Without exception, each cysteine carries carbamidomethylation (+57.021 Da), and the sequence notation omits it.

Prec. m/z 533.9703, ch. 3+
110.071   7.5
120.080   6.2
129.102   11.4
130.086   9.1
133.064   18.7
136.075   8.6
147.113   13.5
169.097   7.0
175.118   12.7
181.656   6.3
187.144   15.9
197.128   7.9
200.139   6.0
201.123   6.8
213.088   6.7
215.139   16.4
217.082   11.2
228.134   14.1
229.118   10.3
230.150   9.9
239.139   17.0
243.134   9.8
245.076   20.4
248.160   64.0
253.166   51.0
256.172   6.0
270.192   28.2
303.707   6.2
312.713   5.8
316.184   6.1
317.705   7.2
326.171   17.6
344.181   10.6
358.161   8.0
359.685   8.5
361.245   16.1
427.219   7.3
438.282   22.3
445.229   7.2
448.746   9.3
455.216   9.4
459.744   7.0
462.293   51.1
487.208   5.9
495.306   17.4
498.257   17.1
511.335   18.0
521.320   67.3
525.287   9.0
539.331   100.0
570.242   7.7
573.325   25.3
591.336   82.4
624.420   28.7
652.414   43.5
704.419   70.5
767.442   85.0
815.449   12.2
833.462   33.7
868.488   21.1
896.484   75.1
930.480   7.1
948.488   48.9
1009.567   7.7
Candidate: IRPATLDELETITK (prob. 99%)
Mods: none
Chemical formula: C70H122N18O24
Calculated monoisotopic mass: 1598.8879 Da
Intensity explained: 87%
Cleavages seen: 11 of 13
From protein: Putative prophage phiRv2 integrase (Rv2659c, P9WMB3)
Location: 177-190
Species: Mycobacterium tuberculosis
Precursor neutral mass: 1598.889 Da
Order not shown by the fragments: I1-R2, P3-A4
Peak annotations: 129.102 is y(1)-H2O, 130.086 is y(1)-NH3, 147.113 is y(1), 169.097 is internal-PA, 175.118 is b(3)-H2O^2, 187.144 is internal-TL-CO, 197.128 is internal-TL-H2O, 201.123 is internal-LD-CO, 215.139 is internal-TL, 217.082 is internal-DE-CO, 229.118 is internal-LD, 230.150 is y(2)-H2O, 243.134 is internal-EL, 245.076 is internal-DE, 248.160 is y(2), 253.166 is b(2)-NH3, 270.192 is b(2), 316.184 is internal-TIT, 317.705 is b(6)-H2O^2, 326.171 is internal-LET-H2O, 344.181 is internal-LET, 358.161 is internal-LDE, 361.245 is y(3), 438.282 is b(4), 445.229 is internal-ETIT, 448.746 is b(8)^2, 462.293 is y(4), 498.257 is internal-PATLD, 511.335 is a(5), 521.320 is b(5)-H2O, 539.331 is b(5), 573.325 is y(5)-H2O, 591.336 is y(5), 624.420 is a(6), 652.414 is b(6), 704.419 is y(6), 767.442 is b(7), 815.449 is y(7)-H2O, 833.462 is y(7), 868.488 is a(8), 896.484 is b(8), 930.480 is y(8)-H2O, 948.488 is y(8), 1009.567 is b(9)

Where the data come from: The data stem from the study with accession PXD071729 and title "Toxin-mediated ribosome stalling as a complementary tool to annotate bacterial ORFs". Species of origin: Mycobacterium tuberculosis H37Rv. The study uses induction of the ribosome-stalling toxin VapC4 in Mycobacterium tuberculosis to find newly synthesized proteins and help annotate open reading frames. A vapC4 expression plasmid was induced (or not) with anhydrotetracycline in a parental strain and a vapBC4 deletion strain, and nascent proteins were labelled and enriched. Protease: trypsin. Source instrument: Orbitrap Eclipse.